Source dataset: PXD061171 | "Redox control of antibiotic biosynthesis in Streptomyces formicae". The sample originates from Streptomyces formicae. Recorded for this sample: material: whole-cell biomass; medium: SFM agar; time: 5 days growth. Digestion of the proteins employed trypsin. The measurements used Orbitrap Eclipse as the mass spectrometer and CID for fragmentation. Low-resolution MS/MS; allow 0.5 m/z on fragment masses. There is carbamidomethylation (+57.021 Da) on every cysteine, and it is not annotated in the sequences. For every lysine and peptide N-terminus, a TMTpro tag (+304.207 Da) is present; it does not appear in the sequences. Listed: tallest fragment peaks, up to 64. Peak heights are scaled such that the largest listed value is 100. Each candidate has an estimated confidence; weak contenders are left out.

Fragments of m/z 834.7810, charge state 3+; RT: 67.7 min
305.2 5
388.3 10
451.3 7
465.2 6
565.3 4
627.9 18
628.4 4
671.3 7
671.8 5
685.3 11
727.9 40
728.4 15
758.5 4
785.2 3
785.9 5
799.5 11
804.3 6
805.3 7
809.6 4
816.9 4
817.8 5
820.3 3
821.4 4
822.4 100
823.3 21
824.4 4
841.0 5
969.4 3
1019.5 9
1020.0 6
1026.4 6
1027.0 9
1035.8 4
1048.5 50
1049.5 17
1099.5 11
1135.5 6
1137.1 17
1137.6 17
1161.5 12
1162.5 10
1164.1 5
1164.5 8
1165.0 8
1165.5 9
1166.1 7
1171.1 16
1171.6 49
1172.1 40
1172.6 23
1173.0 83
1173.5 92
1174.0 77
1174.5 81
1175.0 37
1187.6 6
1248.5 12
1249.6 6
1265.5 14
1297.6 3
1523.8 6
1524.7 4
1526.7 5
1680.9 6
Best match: CGYFTDLSKPCNK
Certainty: very high, 99%
PTMs: only the fixed ones | Monoisotopic mass: 2501.3228 Da | Mass error: -0.7 ppm | Share of listed intensity explained: 33% | Backbone bonds with an ion: 9 of 12 | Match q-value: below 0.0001 | Taxon: Streptomyces formicae | Measured neutral mass: 2501.321 Da | Order not shown by the fragments: G2-Y3, F4-T5, P10-C11
Identified fragments: 451.3 y1, 465.2 b1, 565.3 y2, 627.9 y5²⁺, 671.3 y6²⁺, 685.3 b3, 727.9 y7²⁺, 785.9 y8²⁺, 805.3 y4-NH3, 822.4 y4, 823.3 y4 iso1, 841.0 b9²⁺, 969.4 b11²⁺, 1019.5 y12²⁺, 1027.0 b12²⁺, 1048.5 b6, 1049.5 b6 iso1, 1161.5 b7, 1162.5 b7 iso1, 1248.5 b8, 1249.6 b8 iso1, 1680.9 b9